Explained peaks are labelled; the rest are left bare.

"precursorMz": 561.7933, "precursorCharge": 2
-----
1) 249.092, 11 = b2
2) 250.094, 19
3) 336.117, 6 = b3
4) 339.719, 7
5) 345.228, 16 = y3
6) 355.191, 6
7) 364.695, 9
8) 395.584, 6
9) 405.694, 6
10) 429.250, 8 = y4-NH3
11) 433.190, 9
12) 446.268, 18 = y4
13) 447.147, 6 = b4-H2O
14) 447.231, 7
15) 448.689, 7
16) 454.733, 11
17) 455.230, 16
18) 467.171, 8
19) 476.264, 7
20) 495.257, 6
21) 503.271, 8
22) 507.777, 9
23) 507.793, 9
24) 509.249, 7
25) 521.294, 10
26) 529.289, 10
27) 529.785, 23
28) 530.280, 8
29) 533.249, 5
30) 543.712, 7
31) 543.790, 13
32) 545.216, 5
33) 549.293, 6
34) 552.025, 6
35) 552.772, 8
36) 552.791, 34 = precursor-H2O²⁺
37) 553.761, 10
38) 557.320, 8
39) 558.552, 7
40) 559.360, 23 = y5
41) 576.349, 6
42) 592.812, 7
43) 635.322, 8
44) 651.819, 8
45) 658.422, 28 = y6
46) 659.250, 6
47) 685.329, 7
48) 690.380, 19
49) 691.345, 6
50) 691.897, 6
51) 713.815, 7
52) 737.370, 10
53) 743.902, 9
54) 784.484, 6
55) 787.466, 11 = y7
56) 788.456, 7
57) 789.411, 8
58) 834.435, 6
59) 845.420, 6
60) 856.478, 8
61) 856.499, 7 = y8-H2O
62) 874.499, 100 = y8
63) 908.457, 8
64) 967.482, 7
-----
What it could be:
1. TM(+15.99)SEVITGIR - almost certain
PTMs: oxidation on M2; Chemical formula: C46H83N13O17S; Monoisotopic mass: 1121.5751 Da; Bond coverage: 6 of 9; Measured neutral mass: 1121.572 Da

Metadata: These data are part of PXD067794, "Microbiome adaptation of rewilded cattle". Material from Bos taurus was analysed. Microbial cells washed off faeces with tert-butanol/Tween buffer, bead-beaten in SDS lysis buffer, cleaned by SDS-PAGE, in-gel trypsin digestion; nano-LC-MS/MS on a timsTOF Pro. Conditions of this sample: material: feces; setting: rewilded free-ranging herd, forest and coastal foraging; extract: microbial cell protein, in-gel tryptic digest. Proteolysis was carried out with trypsin. Mass spectrometer: timsTOF Pro.